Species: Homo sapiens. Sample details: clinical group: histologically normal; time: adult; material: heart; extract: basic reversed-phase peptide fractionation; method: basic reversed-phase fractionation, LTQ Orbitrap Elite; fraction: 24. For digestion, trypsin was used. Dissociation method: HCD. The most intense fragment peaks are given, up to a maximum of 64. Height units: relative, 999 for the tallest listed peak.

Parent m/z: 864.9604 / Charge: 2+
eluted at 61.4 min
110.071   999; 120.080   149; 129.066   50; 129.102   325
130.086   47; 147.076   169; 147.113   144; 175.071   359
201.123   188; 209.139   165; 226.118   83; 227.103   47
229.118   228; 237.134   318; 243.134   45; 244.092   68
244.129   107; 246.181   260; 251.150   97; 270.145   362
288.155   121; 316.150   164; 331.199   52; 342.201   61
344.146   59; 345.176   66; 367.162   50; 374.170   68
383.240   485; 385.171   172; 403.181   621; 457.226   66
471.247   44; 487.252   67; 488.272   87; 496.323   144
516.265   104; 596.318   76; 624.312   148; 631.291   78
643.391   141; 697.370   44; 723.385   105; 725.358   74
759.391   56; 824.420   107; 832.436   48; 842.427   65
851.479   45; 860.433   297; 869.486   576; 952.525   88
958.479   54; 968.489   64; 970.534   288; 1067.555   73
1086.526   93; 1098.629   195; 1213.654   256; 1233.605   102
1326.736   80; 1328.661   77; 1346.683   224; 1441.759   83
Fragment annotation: 147.113 -> y1 +K | 246.181 -> y2 +V | 383.240 -> y3 +H | 496.323 -> y4 +L | 643.391 -> y5 +F | 869.486 -> y7 +PE | 970.534 -> y8 +T | 1098.629 -> y9 +K | 1213.654 -> y10 +D | 1326.736 -> y11 +L | 1441.759 -> y12 +D | 175.071 -> b2 +SS | 288.155 -> b3 +L | 403.181 -> b4 +D | 516.265 -> b5 +L | 631.291 -> b6 +D | 759.391 -> b7 +K | 860.433 -> b8 +T | 1086.526 -> b10 +PE | 1233.605 -> b11 +F | 1346.683 -> b12 +L | 129.102 -> y1-H2O | 130.086 -> y1-NH3 | 851.479 -> y7-H2O | 952.525 -> y8-H2O | 270.145 -> b3-H2O | 385.171 -> b4-H2O | 842.427 -> b8-H2O | 1328.661 -> b12-H2O | 147.076 -> a2 | 488.272 -> a5 | 832.436 -> a8 | 201.123 -> internal SL | 209.139 -> internal HV-CO | 227.103 -> internal PE | 229.118 -> internal LD | 237.134 -> internal HV | 244.129 -> internal DK | 251.150 -> internal LH | 316.150 -> internal SLD | 342.201 -> internal LDL | 344.146 -> internal DLD | 345.176 -> internal DKT | 374.170 -> internal PEF | 457.226 -> internal LDLD | 487.252 -> internal PEFL | 624.312 -> internal PEFLH | 723.385 -> internal PEFLHV | 110.071 -> H immonium | 120.080 -> F immonium
Candidates:
1) SSLDLDKTPEFLHVK: 99%
PTMs: none | Chemical formula: C78H125N19O25 | Mass error: -1.8 ppm | Backbone bonds with an ion: 12 of 14 | From protein: Nebulette (NEBL, O76041) | Residues: 387-401 | Organism: Homo sapiens | Measured neutral mass: 1727.906 Da | Order taken from the database: P9-E10